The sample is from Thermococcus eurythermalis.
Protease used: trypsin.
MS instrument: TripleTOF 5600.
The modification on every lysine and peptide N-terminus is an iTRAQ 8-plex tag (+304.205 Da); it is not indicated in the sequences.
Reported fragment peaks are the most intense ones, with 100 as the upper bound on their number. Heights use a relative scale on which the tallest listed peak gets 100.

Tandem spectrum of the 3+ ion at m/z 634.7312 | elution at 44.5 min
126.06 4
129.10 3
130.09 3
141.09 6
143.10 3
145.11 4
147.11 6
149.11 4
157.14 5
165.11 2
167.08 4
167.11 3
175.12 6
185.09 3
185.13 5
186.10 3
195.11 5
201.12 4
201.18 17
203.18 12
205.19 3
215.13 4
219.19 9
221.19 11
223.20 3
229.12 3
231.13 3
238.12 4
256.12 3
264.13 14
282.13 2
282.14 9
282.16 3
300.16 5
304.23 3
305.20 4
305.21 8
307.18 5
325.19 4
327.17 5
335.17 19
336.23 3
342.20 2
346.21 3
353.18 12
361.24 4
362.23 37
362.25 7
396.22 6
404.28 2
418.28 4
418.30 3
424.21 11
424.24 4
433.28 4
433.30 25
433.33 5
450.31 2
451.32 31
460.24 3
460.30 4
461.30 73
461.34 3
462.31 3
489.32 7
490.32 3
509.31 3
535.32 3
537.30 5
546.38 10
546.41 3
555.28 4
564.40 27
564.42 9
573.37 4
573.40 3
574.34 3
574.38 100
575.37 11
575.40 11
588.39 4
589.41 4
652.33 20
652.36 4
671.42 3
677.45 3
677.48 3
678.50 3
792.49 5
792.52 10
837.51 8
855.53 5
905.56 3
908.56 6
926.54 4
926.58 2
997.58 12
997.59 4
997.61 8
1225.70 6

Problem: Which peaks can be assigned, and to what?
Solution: 574.38 (b3); 461.30 (b2); 362.23 (b1); 451.32 (y1); 564.40 (y2); 433.30 (a2); 264.13 (int. PPS-H2O); 353.18 (int. PPSA); 424.21 (int. PPSAA); 575.40 (b3+i); 792.52 (y4); 546.38 (a3); 282.14 (int. PPS); 837.51 (b6-H2O); 305.21 (cleaved tag); 908.56 (b7-H2O); 1225.70 (b10); 327.17 (int. PSAA); 157.14 (int. AI-CO); 185.13 (int. AI); 855.53 (b6); 537.30 (int. PPSAAI); 195.11 (int. PP); 201.12 (int. ID-CO); 926.54 (b7); 997.59 (b8); 555.28 (int. PSAAID); 167.08 (int. PS-H2O); 229.12 (int. ID); 677.48 (y3); 671.42 (b4); 185.09 (int. PS); 256.12 (int. PSA); 167.11 (int. PP-CO); 462.31 (b2+i); 342.20 (int. IDI)

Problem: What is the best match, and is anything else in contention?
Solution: GVIPPSAAIDILK [0.99]

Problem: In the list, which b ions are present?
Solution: b1, b2, b3, b4, b6, b7, b8 and b10.

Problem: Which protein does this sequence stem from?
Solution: Ribose 1,5-bisphosphate isomerase (TEU_00610, A0A097QR55), residues 295 to 307.